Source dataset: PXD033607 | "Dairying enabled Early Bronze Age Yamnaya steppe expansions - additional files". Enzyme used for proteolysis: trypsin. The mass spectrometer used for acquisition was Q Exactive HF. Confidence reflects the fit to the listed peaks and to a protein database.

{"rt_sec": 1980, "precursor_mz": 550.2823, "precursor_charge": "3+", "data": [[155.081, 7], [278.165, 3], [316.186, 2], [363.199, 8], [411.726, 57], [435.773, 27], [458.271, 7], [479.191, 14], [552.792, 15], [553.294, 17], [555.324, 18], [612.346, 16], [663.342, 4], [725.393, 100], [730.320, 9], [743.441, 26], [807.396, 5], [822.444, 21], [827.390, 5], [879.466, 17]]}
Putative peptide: GSTGEIGPAGPP(+15.99)GPP(+15.99)GLR
Est. probability: 0.40
Observed mass: 1647.825 Da
Fragment assignments:
internal GP 155.081
y5++ 278.165
y7++ 363.199
y8++ 411.726
y4+ 458.271
y12++ 552.792
y12++ 13C 553.294
y5+ 555.324
y6+ 612.346
y7+ 725.393
y8+ 822.444
b10+ 827.390
y9+ 879.466